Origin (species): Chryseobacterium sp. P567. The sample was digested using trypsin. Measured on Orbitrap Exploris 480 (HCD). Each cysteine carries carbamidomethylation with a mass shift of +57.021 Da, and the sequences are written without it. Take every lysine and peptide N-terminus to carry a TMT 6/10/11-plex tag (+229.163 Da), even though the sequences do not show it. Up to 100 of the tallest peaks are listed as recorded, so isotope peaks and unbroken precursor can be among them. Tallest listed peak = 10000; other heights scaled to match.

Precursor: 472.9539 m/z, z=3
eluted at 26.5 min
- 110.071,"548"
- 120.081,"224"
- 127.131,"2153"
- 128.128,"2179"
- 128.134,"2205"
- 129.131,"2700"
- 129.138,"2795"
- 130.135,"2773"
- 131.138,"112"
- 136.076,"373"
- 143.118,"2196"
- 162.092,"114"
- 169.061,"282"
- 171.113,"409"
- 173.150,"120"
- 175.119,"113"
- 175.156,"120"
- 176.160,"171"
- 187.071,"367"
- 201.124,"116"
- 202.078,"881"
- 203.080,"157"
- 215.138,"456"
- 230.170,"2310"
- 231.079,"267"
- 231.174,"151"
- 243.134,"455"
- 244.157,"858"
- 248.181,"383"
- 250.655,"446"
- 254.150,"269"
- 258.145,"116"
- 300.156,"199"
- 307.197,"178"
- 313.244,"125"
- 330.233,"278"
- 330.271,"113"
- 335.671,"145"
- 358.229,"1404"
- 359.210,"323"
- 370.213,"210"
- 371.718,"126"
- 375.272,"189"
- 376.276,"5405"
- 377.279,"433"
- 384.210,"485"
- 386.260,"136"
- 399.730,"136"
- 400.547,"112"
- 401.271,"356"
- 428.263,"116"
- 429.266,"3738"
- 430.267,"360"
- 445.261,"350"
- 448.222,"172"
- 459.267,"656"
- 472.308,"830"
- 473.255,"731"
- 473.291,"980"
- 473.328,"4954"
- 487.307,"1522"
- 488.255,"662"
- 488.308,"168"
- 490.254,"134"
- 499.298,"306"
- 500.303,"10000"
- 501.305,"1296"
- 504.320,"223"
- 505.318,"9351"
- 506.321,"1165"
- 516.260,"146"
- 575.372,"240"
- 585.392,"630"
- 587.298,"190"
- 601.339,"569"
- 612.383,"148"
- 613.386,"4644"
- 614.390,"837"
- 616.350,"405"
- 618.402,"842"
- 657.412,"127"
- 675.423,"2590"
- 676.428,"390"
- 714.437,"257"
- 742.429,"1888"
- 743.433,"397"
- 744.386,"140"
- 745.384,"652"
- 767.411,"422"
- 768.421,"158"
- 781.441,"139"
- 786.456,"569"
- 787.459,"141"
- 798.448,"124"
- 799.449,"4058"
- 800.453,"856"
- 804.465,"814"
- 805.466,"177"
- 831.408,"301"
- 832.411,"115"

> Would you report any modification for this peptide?
Modifications to report: none.

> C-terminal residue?
It is lysine (K).

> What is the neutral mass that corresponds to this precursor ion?
The expression (m/z − 1.00728) × 3 evaluates to 1415.840 Da.

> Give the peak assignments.
y1 (376.276), y2 (505.318), y3 (618.402), y4 (675.423), y5 (804.465), b1 (358.229), b2 (429.266), b3 (500.303), b4 (613.386), b5 (742.429), b6 (799.449), y2-H2O (487.307), y2-H2O^2+ (244.157), y4-H2O (657.412), y5-H2O (786.456), b6-H2O (781.441), a1 (330.233), a2 (401.271), a4 (585.392), a5 (714.437), GI-CO internal (143.118), EG-H2O internal (169.061), GI internal (171.113), EG internal (187.071), IE-CO internal (215.138), IE internal (243.134), IEG internal (300.156), intact tag (230.170), reporter ion (127.131), reporter ion (128.128), reporter ion (128.134), reporter ion (129.131), reporter ion (129.138), reporter ion (130.135), reporter ion (131.138), intact tag isotope (231.174), y1 isotope (377.279), b2 isotope (430.267), y2-H2O isotope (488.308), b3 isotope (501.305), y2 isotope (506.321), b4 isotope (614.390), y4 isotope (676.428), b5 isotope (743.433), y5-H2O isotope (787.459), b6 isotope (800.453), y5 isotope (805.466)

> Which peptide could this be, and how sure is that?
QAAIEGIEK
Estimated confidence: secure

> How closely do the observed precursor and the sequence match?
The m/z calculates to 472.9536, so the error is +0.6 ppm.

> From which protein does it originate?
2-amino-3-ketobutyrate CoA ligase (AOB46_10335, A0A0N0ZUH4, Chryseobacterium indologenes), residues 85 to 93; the same sequence is also encoded elsewhere (other genes: 1).

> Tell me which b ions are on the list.
b1, b2, b3, b4, b5 and b6.

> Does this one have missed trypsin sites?
No missed sites.